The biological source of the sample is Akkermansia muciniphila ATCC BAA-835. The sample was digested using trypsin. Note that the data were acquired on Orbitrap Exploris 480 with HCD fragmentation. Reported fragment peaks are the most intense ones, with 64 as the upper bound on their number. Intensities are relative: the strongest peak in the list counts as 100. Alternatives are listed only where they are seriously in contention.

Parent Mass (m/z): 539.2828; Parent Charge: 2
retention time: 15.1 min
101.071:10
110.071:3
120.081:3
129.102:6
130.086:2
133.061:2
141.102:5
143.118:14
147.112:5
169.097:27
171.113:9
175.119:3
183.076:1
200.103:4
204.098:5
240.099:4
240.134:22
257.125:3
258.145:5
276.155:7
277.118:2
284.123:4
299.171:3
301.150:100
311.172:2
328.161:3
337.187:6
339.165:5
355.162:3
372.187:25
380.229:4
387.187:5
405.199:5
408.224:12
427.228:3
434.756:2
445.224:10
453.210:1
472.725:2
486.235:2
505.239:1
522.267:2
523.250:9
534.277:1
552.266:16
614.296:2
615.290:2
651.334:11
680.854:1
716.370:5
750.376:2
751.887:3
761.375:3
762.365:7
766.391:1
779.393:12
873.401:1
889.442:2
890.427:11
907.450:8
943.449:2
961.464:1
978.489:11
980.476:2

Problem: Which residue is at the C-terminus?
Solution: Lysine (K)

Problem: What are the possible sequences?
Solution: VAQQVFEEK
Certainty: secure, 99%

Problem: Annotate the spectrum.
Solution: {"101.07": "Imm-Q", "120.08": "Imm-F", "129.10": "y1-H2O", "130.09": "y1-NH3", "143.12": "a2", "147.11": "y1", "171.11": "b2", "258.15": "y2-H2O", "276.16": "y2", "299.17": "b3", "328.16": "int. AQQ", "387.19": "y3-H2O", "405.20": "y3", "427.23": "b4", "445.22": "y7-H2O²⁺", "552.27": "y4", "651.33": "y5", "761.38": "y6-H2O", "762.37": "y6-NH3", "779.39": "y6", "889.44": "y7-H2O", "890.43": "y7-NH3", "907.45": "y7", "961.46": "y8-NH3", "978.49": "y8"}

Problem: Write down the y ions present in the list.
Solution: y1, y2, y3, y4, y5, y6, y7 and y8.